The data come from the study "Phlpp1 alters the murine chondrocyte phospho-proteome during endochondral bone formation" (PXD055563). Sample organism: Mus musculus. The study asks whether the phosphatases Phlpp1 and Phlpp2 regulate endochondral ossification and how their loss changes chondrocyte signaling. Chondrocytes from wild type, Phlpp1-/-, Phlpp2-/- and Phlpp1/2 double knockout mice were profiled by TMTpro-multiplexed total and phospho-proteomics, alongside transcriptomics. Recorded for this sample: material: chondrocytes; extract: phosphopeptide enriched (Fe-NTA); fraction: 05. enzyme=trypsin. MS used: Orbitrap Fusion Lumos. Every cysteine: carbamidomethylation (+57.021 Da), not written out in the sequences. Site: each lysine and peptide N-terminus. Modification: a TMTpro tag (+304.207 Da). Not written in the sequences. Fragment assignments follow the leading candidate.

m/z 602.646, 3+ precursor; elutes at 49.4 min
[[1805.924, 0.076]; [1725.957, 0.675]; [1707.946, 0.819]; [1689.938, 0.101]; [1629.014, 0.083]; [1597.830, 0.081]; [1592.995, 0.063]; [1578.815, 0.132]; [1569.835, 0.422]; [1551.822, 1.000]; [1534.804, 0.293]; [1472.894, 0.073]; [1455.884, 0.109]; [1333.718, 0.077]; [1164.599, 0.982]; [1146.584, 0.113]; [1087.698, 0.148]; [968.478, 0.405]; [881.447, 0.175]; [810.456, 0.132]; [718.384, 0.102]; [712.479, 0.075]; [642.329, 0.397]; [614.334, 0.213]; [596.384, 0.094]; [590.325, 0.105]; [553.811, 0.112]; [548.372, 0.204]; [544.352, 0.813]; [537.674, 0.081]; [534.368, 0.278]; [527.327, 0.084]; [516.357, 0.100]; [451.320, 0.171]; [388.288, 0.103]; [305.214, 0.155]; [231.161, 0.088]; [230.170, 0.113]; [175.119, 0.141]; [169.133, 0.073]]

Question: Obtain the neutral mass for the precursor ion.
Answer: Subtract 1.00728 from the m/z and multiply the result by 3: 1804.916 Da.

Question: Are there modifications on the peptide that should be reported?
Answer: Yes. Modification(s): phosphorylation on T2.

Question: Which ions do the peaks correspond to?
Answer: y(1) 175.119, y(5) 590.325, y(6) 718.384, y(7) 881.447, y(8) 968.478, y(10) 1164.599, b(1)^2+ 231.161, b(2) 642.329, y(10)-18 1146.584, b(2)-98 544.352, b(9)-98 1333.718, a(2) 614.334, precursor 1805.924, cleaved tag 305.214

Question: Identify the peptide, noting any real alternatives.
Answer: RT(ph)PVSYQNTISR
How sure: confident

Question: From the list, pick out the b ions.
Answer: b1 and b2.

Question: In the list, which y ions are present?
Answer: y1, y5, y6, y7, y8 and y10.

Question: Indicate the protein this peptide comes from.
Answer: Nuclear receptor corepressor 1 (Ncor1, Q60974), residues 1492 to 1503.

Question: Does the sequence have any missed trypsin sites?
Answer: The sequence shows 1: after R1.